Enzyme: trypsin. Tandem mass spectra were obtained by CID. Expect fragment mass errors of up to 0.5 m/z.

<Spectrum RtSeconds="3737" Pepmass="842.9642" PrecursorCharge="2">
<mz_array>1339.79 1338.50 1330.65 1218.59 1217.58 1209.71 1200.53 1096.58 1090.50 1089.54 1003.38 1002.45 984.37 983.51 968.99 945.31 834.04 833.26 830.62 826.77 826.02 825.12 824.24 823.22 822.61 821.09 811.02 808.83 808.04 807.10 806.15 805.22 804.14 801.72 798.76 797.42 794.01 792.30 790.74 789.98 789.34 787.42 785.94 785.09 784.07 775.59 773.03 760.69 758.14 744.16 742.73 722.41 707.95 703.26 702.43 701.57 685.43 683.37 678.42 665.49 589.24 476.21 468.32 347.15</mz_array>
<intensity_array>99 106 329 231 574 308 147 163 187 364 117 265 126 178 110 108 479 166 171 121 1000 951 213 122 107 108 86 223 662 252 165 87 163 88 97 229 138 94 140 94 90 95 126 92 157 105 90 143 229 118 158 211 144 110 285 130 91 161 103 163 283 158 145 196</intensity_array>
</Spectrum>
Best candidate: AVALIQSGNEILETAR, 99%
PTMs: none | Elemental formula: C72H125N21O25 | Calculated mass: 1683.9155 Da | Intensity explained: 39% | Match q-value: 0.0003 | Observed mass: 1683.914 Da | Order taken from the database: A1-L4, G8-E10, T14-R16
Peaks accounted for: 347.15 y_3, 468.32 b_5, 476.21 y_4, 589.24 y_5, 683.37 b_7, 702.43 y_6, 703.26 y_6 isotope, 722.41 b_8-H2O or y_13^2+, 834.04 parent-H2O^2+, 983.51 b_10, 984.37 b_10 isotope, 1002.45 y_9, 1003.38 y_9 isotope, 1089.54 y_10, 1090.50 y_10 isotope, 1096.58 b_11, 1200.53 y_11-NH3, 1209.71 b_12, 1217.58 y_11, 1218.59 y_11 isotope, 1330.65 y_12